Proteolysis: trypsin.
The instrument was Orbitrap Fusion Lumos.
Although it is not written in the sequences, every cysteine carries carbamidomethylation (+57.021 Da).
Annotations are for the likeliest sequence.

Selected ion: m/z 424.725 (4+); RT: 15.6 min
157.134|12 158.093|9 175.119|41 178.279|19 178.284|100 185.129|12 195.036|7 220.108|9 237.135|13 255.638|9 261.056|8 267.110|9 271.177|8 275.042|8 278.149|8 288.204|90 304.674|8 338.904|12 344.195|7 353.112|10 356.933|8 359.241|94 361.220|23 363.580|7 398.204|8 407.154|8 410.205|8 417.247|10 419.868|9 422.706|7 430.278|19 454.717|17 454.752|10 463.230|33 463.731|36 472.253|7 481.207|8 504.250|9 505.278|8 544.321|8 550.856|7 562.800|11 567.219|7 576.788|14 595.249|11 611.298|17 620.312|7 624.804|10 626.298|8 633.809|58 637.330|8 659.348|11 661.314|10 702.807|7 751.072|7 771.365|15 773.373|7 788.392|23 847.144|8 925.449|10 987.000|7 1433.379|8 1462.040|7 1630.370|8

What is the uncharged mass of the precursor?
(m/z − 1.00728) × 4 = 1694.871 Da.

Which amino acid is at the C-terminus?
That is arginine (R).

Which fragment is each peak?
359.241 y3; 288.204 y2; 633.809 b11(2+); 175.119 y1; 463.731 y8(2+)+i; 463.230 y8(2+); 788.392 y7; 430.278 y4; 454.717 y8-17(2+); 771.365 y7-17; 576.788 b10(2+); 237.135 internal VH; 157.134 internal AI-28; 185.129 internal AI; 659.348 y6; 624.804 b11-18(2+); 454.752 b8(2+); 925.449 y8; 504.250 y9-17(2+); 158.093 y1-17; 267.110 internal HE; 278.149 b5-18(2+); 481.207 internal VHED; 271.177 y2-17; 544.321 y5; 472.253 b4; 344.195 b3

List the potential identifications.
* KTNQTVVHEDNAAIR, 99%